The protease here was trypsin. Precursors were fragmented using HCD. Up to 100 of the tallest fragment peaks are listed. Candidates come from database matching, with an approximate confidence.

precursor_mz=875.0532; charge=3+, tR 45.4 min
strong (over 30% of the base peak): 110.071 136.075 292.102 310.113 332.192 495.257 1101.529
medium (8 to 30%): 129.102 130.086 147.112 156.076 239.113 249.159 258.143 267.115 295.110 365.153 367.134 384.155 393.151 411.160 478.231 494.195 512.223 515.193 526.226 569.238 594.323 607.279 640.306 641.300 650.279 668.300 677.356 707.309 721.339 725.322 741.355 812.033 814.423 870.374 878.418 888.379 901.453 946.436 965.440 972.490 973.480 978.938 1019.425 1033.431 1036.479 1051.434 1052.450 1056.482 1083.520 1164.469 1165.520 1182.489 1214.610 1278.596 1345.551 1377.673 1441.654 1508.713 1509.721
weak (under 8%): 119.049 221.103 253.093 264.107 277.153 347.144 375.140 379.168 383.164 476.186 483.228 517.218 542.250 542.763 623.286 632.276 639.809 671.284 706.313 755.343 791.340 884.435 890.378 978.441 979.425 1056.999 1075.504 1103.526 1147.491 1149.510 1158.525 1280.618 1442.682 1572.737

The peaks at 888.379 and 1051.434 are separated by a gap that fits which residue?
The peaks are 163.055 apart, matching tyrosine (Y) with residue mass 163.063.

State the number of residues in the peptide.
The peptide has 23 residues.

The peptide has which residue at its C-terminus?
K (lysine).

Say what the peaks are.
y1 +K (147.112), y3 +GQ (332.192), y4 +Y (495.257), y5 +V (594.323), y6 +M[Oxidation] (741.355), y7 +H (878.418), y8 +S (965.440), y8++ (483.228), y9 +A (1036.479), y10 +E (1165.520), y11 +I (1278.596), y11++ (639.809), y12 +Y (1441.654), y12++ (721.339), y13 +M (1572.737), y16++ +GYY (978.441), y18++ +GV (1056.482), b3 +GDH (310.113), b4 +T (411.160), b6 +TG (569.238), b7 +V (668.300), b8 +G (725.322), b9 +Y (888.379), b10 +Y (1051.434), b10++ (526.226), b11 +M (1182.489), b12 +Y (1345.551), y1-H2O (129.102), y1-NH3 (130.086), y2-NH3 (258.143), y4-NH3 (478.231), y6-CH4SO (677.356), y7-CH4SO (814.423), y8-CH4SO (901.453), y9-CH4SO (972.490), y10-CH4SO (1101.529), y11-CH4SO (1214.610), y12-CH4SO (1377.673), y13-CH4SO (1508.713), y16-CH4SO++ (946.436), b3-H2O (292.102), b4-H2O (393.151), b5-H2O (494.195), b7-H2O (650.279), b8-H2O (707.309), b9-H2O (870.374), b10-H2O (1033.431), b10-H2O++ (517.218), b11-H2O (1164.469), a4 (383.164), a7 (640.306), HT-H2O internal (221.103), HT internal (239.113), YI-CO internal (249.159), DH internal (253.093), YM-CO internal (267.115), YI internal (277.153), YM internal (295.110), GYY internal (384.155), GYYM internal (515.193), imm. H (110.071), imm. Y (136.075), y16++ isotope (978.938), y13-CH4SO isotope (1509.721)

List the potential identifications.
1) GDHTTGVGYYMYIEASHM[Oxidation]VYGQK (secure)

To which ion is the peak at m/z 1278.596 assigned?
The peak at m/z 1278.596 is the ion y11, which here means the last 11 residues (IEASHMVYGQK), charge 1+.

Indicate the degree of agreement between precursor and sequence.
Referenced to the computed m/z of 875.0579, the error is -5.4 ppm.